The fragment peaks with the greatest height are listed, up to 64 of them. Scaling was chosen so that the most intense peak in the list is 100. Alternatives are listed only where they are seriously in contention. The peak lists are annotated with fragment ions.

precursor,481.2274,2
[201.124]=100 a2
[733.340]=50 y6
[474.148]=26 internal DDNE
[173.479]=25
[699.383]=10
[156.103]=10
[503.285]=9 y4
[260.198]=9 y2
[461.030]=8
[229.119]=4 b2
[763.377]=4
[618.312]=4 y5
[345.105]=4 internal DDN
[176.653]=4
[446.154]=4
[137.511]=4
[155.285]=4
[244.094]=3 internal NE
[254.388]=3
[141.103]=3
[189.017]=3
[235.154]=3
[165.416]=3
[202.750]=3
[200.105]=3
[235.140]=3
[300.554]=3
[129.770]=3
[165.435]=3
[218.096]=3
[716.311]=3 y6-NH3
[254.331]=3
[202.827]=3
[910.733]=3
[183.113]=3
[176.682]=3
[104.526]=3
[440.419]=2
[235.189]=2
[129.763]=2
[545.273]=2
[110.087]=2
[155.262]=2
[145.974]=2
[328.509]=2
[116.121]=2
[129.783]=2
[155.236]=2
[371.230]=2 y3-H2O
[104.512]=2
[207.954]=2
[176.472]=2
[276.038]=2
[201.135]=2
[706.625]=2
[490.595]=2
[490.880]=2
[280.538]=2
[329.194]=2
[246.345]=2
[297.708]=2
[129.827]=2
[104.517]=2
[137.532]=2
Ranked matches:
1) DIDDNEIK (98%)
Elemental formula: C39H64N10O18; Precursor mass error: +0.3 ppm; Explained intensity: 54%; From protein: DUF169 domain-containing protein (DVU_0186, Q72FM7); Position in protein: 86-93

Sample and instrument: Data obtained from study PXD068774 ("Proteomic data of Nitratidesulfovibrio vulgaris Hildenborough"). Source species: Nitratidesulfovibrio vulgaris str. Hildenborough. The sample: strain: Hildenborough DSM 644; material: whole cell pellet; treatment: no sulfamethoxazole; dose: 0 µM; medium: hydrogen, acetate, sulfate; time: day 31, late stationary phase; extract: tryptic digest of crude extract. Enzyme: trypsin. Instrument: Orbitrap Fusion; fragmentation: HCD.